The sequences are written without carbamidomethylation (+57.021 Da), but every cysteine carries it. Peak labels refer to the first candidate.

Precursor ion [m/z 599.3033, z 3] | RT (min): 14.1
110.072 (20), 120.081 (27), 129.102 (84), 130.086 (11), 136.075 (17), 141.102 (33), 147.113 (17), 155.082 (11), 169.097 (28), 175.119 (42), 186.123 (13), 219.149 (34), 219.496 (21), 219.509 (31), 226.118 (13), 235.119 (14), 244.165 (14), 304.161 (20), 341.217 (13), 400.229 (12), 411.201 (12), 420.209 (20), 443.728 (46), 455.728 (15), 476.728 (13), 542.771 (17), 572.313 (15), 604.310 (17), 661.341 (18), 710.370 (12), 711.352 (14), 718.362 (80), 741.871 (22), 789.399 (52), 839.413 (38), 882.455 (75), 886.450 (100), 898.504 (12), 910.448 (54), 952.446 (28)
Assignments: 175.119 -> y1+, 400.229 -> y4+, 661.341 -> y7+, 718.362 -> y8+, 789.399 -> y9+, 886.450 -> y10+, 443.728 -> y10++, 711.352 -> b9+, 839.413 -> b11+, 420.209 -> b11++, 910.448 -> b12+, 455.728 -> b12++, 411.201 -> b11-H2O++, 882.455 -> a12+, 141.102 -> int(AP-CO), 155.082 -> int(PG), 169.097 -> int(AP), 226.118 -> int(PGA), 120.081 -> F immonium
Putative peptide: GTRPGAGGGAGAPAGGGFGPAR
Confidence: strong
Molecular formula: C75H118N28O24 | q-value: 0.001 | Observed mass: 1794.888 Da | Residues whose order the peaks leave open: G1-G9, A10-G11, G16-F18, G19-A21

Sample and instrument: Experimental condition: organism: Homo sapiens; material: ancient dental calculus; protein fraction: insoluble (GuHCl). Enzymatic digestion was performed using trypsin.